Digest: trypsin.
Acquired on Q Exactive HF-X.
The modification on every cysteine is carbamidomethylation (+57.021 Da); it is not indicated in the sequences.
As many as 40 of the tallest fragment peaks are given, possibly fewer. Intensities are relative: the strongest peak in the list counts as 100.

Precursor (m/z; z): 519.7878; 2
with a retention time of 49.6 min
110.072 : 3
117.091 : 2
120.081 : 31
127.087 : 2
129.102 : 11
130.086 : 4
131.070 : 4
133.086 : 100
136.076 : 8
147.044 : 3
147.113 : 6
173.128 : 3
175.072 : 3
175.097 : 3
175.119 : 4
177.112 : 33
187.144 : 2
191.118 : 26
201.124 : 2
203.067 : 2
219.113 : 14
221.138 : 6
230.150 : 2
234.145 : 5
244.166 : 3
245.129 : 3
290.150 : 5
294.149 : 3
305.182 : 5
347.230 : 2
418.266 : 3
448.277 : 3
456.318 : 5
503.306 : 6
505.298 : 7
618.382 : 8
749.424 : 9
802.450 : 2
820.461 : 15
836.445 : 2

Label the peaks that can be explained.
y1 +K at 147.113, y3 +GT at 305.182, y4 +L at 418.266, y5 +S at 505.298, y6 +L at 618.382, y7 +M at 749.424, y8 +A at 820.461, b2 +AF at 219.113, b3 +A at 290.150, y1-H2O at 129.102, y1-NH3 at 130.086, y2-H2O at 230.150, y8-H2O at 802.450, a2 at 191.118, imm. F at 120.081

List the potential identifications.
AFAMLSLGTK
Estimated probability: 99%
Lower-ranked matches: none

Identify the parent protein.
Alpha-1-antitrypsin (SERPINA1, P01009, Homo sapiens), residues 84 to 93; the same sequence is also encoded elsewhere (other genes: 1).

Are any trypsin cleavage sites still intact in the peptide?
No site was missed.

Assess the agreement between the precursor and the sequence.
Taking 519.7863 as the calculated m/z, the error equals +3.0 ppm.

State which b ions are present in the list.
b2 and b3.